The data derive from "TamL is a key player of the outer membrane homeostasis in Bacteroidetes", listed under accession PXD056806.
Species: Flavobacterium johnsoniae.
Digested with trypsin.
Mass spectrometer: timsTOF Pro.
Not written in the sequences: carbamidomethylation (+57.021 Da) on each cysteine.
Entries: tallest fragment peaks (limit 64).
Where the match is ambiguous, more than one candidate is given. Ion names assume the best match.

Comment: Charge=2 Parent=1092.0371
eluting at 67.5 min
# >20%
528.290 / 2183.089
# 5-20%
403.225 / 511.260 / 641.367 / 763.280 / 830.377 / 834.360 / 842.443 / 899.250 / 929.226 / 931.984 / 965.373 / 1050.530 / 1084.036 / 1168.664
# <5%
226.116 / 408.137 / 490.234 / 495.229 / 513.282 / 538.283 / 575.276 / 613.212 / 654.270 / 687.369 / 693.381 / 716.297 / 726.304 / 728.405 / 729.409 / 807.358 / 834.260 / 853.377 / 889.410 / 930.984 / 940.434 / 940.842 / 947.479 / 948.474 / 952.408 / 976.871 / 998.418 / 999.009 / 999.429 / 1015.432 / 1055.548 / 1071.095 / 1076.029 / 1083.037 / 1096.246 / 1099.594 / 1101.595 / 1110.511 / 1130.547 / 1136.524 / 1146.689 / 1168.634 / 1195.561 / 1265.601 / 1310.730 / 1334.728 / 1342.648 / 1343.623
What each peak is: 528.29 = y(5), 641.37 = y(6) +I, 728.41 = y(7) +S, 842.44 = y(8) +N, 1055.55 = y(10) +NV, 1168.63 = y(11) +L, 947.48 = y(17)^2, 403.23 = b(4), 575.28 = b(6) +GD, 1015.43 = b(9) +NYY, 511.26 = y(5)-NH3, 834.36 = b(8)-H2O, 998.42 = b(9)-NH3, 1110.51 = b(10)-H2O, 1083.04 = prec-H2O^2, 999.43 = b(9)-NH3 iso1
Proposed sequence: STTIGDNYYLNVNSIPNAAR
Certainty: 90%
Alternatives: none in contention
Chemical formula: C94H147N27O33
Calculated monoisotopic mass: 2182.0655 Da
Precursor error: -2.7 ppm
Share of listed intensity explained: 34%
Backbone bonds with an ion: 9 of 19
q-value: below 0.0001
Source protein: TonB-dependent receptor (Fjoh_4493, A5FBD0)
Taxon: Flavobacterium johnsoniae
Neutral mass: 2182.060 Da